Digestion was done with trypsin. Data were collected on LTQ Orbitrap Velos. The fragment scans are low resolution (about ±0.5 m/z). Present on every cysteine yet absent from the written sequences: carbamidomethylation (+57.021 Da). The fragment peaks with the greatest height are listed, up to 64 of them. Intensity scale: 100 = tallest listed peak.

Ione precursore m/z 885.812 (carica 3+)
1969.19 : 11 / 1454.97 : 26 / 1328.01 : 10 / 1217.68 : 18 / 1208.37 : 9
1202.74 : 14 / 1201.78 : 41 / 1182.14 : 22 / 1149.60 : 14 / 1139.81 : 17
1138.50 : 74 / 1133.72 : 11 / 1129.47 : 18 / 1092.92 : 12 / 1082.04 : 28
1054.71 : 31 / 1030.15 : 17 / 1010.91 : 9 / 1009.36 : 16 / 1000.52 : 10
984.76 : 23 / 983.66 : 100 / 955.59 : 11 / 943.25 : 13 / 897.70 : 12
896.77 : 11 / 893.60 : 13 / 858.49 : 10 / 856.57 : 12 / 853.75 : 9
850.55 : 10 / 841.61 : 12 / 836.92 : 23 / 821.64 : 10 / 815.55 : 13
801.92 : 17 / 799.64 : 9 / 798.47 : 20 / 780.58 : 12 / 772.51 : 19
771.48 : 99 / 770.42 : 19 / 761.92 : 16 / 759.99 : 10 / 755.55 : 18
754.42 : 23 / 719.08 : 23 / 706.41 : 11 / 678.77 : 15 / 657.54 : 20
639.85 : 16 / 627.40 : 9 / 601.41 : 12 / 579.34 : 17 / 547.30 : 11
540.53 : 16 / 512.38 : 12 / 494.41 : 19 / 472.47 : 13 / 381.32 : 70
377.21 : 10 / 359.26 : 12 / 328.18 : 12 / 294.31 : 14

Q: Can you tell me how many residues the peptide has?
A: Residues: 23.

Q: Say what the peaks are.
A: y2 +FK = 294.31; y3 +S = 381.32; y4 +I = 494.41; y5 +Y = 657.54; y6 +N = 771.48; y8 +LV = 983.66; y9 +A = 1054.71; y10 +F = 1201.78; y10 2+ = 601.41; y18 3+ = 706.41; y21 3+ +DLV = 815.55; b3 +IVD = 328.18; b5 +LV = 540.53; b8 +KDL = 896.77; b10 +DQ = 1139.81; b12 2+ +DT = 678.77; b13 +V = 1454.97; b14 2+ +F = 801.92; b15 2+ +A = 836.92; b16 2+ +L = 893.60; b17 2+ +V = 943.25; b18 2+ +N = 1000.52; b19 2+ +Y = 1082.04; b20 2+ +I = 1138.50; y6-NH3 = 754.42; b13-H2O 2+ = 719.08; y6 iso1 = 772.51; y8 iso1 = 984.76; y10 iso1 = 1202.74

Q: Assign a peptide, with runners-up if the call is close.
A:
#1 IVDLVKDLDQDTVFALVNYISFK (prob. 99%)

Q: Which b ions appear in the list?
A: b3, b5, b8, b10, b12, b13, b14, b15, b16, b17, b18, b19 and b20.